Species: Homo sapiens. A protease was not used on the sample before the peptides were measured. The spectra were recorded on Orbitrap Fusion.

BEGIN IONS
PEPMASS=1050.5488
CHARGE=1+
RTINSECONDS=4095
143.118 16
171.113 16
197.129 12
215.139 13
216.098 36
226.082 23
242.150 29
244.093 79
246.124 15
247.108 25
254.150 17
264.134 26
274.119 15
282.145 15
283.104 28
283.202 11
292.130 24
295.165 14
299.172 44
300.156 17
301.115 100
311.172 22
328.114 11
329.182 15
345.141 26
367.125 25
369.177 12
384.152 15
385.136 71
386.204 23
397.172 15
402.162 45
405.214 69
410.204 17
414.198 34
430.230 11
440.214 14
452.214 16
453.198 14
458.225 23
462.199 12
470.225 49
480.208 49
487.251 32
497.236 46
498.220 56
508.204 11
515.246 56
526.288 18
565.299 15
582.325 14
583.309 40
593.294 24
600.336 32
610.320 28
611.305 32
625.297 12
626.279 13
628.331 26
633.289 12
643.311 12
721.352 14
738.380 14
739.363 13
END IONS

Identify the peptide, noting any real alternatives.
LTNEGIQYL (0.99)

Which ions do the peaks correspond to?
301.115 internal-NEG | 405.214 y3-H2O | 515.246 b5 | 498.220 b5-NH3 | 497.236 b5-H2O | 402.162 internal-TNEG | 299.172 internal-GIQ | 414.198 internal-NEGI | 600.336 a6 | 487.251 a5 | 611.305 b6-NH3 | 283.104 internal-NEG-H2O | 610.320 b6-H2O | 345.141 internal-TNE | 628.331 b6 | 458.225 b4 | 300.156 internal-EGI | 282.145 internal-EGI-H2O | 329.182 b3 | 440.214 b4-H2O | 295.165 y2 | 738.380 b7-H2O | 215.139 b2 | 739.363 b7-NH3 | 430.230 a4